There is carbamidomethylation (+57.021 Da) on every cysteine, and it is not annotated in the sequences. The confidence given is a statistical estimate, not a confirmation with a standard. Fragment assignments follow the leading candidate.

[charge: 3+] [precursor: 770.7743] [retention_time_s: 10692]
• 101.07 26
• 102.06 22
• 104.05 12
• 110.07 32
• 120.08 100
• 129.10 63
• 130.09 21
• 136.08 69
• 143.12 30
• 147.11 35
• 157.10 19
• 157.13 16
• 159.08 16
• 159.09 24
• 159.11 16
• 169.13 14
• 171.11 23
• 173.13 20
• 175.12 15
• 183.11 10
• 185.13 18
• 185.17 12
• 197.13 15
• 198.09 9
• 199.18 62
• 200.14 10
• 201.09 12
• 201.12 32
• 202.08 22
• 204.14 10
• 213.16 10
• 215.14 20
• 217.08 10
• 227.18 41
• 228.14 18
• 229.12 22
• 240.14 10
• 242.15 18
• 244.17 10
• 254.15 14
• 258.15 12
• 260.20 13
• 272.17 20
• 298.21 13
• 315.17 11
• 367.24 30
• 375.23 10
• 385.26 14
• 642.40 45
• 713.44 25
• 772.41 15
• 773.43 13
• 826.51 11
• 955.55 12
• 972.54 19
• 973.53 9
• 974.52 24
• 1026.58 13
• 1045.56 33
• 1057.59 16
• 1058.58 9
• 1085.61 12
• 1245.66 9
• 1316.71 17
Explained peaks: 175.12 is y1+ +R; 272.17 is y2+ +P; 385.26 is y3+ +I; 642.40 is y6+ +GVT; 713.44 is y7+ +A; 826.51 is y8+ +L; 955.55 is y9+ +E; 1026.58 is y10+ +A; 772.41 is b8+; 972.54 is b10+ +SI; 1085.61 is b11+ +I; 101.07 is immonium Q; 102.06 is immonium E
Candidate peptides:
* KVSIEAGSSIIQAAELAGVTIPR (highly likely)
Modified residues: none
Calculated mass: 2309.2955 Da
Precursor mass error: +2.4 ppm
Protein: NADH-ubiquinone oxidoreductase 78 kDa subunit, mitochondrial (CAALFM_CR10140WA, A0A1D8PU51)
Location: 34-56
Taxon: Candida albicans
Residues whose order the peaks leave open: K1-S8, S9-I10, Q12-A13, G18-T20

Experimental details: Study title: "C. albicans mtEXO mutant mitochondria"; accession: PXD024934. This one is from Candida albicans. Enzyme: trypsin. Data were collected with HCD fragmentation on LTQ Orbitrap Elite.